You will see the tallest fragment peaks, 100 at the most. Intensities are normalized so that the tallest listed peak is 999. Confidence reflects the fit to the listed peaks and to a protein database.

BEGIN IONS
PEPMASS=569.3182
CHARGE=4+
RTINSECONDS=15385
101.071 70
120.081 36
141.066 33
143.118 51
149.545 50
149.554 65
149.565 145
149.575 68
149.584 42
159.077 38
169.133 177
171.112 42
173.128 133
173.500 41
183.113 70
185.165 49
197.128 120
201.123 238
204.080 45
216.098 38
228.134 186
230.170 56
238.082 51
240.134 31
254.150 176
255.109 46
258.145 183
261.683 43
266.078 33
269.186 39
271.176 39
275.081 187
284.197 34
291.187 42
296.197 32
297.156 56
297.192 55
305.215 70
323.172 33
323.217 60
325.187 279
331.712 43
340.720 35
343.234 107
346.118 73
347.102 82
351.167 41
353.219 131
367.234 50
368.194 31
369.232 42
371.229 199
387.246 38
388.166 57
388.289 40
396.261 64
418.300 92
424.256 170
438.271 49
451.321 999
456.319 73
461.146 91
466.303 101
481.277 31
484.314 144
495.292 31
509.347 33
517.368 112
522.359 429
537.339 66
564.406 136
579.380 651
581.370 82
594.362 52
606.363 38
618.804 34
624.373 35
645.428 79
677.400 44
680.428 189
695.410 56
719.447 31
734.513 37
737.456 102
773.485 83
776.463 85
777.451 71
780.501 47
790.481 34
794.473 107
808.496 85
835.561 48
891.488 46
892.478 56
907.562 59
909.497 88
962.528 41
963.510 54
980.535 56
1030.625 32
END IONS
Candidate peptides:
1) ISLGLPVGAVINC[+57.0215]ADNTGAK[+304.2071]: 99%
Modifications: carbamidomethylation on C13 and a TMTpro tag on K20; Chemical formula: C92[13C]7H169N25[15N]2O31S; Matched intensity: 72%; Bonds covered: 14 of 19; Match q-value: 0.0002; From protein: Large ribosomal subunit protein uL14 (Rpl23, P62830); Observed mass: 2273.244 Da
Peak identities: 451.32 y1; 579.38 y3; 522.36 y2; 325.19 internal PVGA; 201.12 b2; 371.23 b4; 275.08 internal NC[+57.0215]; 228.13 internal IN; 258.15 internal SLG; 169.13 internal PV-CO; 254.15 internal PVG; 424.26 internal PVGAV; 484.31 b5; 173.13 a2; 353.22 b4-H2O; 197.13 internal PV; 794.47 y5; 343.23 a4; 737.46 b8; 466.30 b5-H2O; 461.15 internal NC[+57.0215]AD; 909.50 y6; 776.46 y5-H2O; 808.50 b9; 581.37 b6; 347.10 internal C[+57.0215]AD; 456.32 a5; 346.12 internal NC[+57.0215]A; 777.45 y5-NH3; 183.11 b2-H2O; 305.22 intact tag; 537.34 internal PVGAVI; 907.56 b10; 388.17 internal INC[+57.0215]; 892.48 y6-NH3; 980.54 y7; 963.51 y7-NH3; 143.12 internal LG-CO; 367.23 internal GLPV; 780.50 a9; 891.49 y6-H2O; 331.71 y4-H2O++; 261.68 y2++; 171.11 internal LG; 962.53 y7-H2O; 159.08 internal TG; 216.10 internal NT; 340.72 y4++; 284.20 internal LGL; 618.80 y9-H2O++; 790.48 b9-H2O; 141.07 internal TG-H2O; 296.20 b3-H2O; 719.45 b8-H2O; 240.13 internal SLG-H2O

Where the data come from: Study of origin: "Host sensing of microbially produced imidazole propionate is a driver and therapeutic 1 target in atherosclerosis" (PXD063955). Organism: Mus musculus. The digest was prepared with trypsin. Instrument: Orbitrap Fusion; fragmentation: HCD.